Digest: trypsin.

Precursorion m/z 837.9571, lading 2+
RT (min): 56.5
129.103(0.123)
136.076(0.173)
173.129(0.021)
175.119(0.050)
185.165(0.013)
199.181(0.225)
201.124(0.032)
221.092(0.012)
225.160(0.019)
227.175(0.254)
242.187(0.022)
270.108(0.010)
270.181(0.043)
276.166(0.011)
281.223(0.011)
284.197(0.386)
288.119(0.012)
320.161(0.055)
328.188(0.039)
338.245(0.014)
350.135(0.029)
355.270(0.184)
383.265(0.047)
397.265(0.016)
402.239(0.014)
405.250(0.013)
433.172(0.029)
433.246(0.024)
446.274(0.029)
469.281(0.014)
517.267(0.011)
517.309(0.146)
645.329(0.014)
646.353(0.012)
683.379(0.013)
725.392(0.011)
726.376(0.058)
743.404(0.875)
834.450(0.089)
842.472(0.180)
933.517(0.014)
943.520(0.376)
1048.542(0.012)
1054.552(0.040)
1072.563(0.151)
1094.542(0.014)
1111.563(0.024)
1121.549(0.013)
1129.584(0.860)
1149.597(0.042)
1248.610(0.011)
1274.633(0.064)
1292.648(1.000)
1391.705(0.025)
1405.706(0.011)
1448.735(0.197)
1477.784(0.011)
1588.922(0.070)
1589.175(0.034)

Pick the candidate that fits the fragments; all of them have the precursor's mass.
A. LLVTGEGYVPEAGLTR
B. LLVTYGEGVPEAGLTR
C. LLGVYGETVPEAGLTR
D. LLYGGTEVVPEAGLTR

(C)

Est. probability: 99%
Ions assigned:
m/z 175.119: y1 +R
m/z 276.166: y2 +T
m/z 446.274: y4 +GL
m/z 517.309: y5 +A
m/z 646.353: y6 +E
m/z 743.404: y7 +P
m/z 842.472: y8 +V
m/z 943.520: y9 +T
m/z 1072.563: y10 +E
m/z 1129.584: y11 +G
m/z 1292.648: y12 +Y
m/z 1391.705: y13 +V
m/z 1448.735: y14 +G
m/z 227.175: b2 +LL
m/z 284.197: b3 +G
m/z 383.265: b4 +V
m/z 725.392: y7-H2O
m/z 726.376: y7-NH3
m/z 1054.552: y10-H2O
m/z 1274.633: y12-H2O
m/z 199.181: a2
m/z 355.270: a4
m/z 173.129: internal-TV-CO
m/z 201.124: internal-TV
m/z 221.092: internal-YG
m/z 270.108: internal-GET-H2O
m/z 270.181: internal-LGV
m/z 288.119: internal-GET
m/z 320.161: internal-GVY
m/z 350.135: internal-YGE
m/z 433.246: internal-LGVY
m/z 136.076: imm. Y